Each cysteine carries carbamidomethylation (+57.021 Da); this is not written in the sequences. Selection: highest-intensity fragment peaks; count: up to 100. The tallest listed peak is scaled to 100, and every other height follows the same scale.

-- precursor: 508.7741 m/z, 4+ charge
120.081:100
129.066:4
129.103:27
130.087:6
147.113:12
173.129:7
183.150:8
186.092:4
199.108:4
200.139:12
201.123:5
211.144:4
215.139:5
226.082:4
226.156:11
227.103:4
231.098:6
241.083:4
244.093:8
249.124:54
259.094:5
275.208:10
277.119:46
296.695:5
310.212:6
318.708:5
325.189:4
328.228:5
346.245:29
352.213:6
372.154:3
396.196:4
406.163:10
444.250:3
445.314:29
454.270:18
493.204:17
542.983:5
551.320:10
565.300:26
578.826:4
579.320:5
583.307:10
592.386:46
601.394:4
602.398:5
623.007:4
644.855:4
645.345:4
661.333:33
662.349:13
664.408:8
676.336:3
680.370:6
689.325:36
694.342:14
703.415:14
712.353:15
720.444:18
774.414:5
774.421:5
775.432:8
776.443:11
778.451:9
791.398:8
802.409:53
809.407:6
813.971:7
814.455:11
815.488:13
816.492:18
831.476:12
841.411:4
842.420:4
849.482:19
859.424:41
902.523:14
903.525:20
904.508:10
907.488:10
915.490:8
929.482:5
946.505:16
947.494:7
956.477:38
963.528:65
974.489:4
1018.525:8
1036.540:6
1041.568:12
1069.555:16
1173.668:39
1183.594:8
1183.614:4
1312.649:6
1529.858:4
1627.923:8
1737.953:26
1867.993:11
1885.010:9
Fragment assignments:
F immonium 120.081
y1-H2O 129.103
y1-NH3 130.087
y1 147.113
int(PI-CO) 183.150
int(EP-CO) 199.108
int(AK) 200.139
int(PI) 211.144
int(NE-H2O) 226.082
int(PK) 226.156
int(EP) 227.103
int(EE-CO) 231.098
int(EE-H2O) 241.083
int(NE) 244.093
a2 249.124
int(EE) 259.094
y2 275.208
b2 277.119
y5++ 296.695
int(PIN) 325.189
y3 346.245
y6-NH3++ 352.213
int(NEQ) 372.154
b3 406.163
y4 445.314
int(PKLD) 454.270
y14+++ 542.983
int(PKLDP) 551.320
y10-NH3++ 578.826
b10-H2O++ 583.307
y5 592.386
y11++ 644.855
int(PKLDPI) 664.408
y6-NH3 703.415
y6 720.444
y14++ 813.971
y7-H2O 831.476
b7-H2O 841.411
b7-H2O iso1 842.420
y7 849.482
b7 859.424
y8-NH3 946.505
b8 956.477
y8 963.528
a9 1041.568
b9 1069.555
y10 1173.668
b10 1183.594
b11 1312.649
y13 1529.858
y15-H2O 1737.953
y16 1885.010
Assignment: FEEPKLDPINEQFVAKK
Confidence: confident, 99%
Alternatives: none in contention
Chemical formula: C94H146N22O28
Mass error: -0.2 ppm
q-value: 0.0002
From protein: ATP synthase-coupling factor 6, mitochondrial-like (LOC113506716, A0A7E5WWW9)
Position in protein: 122-138
Protein's organism: Trichoplusia ni
Neutral mass: 2031.067 Da
Residues the ladder does not order: K5-L6

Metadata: Organisms in this study: Spodoptera frugiperda and Trichoplusia ni. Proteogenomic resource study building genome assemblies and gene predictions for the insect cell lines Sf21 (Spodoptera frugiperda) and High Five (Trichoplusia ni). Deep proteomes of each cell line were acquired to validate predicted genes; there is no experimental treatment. The digestion used trypsin. Fragment peaks have been charge-reduced to 1+ wherever their charge could be determined.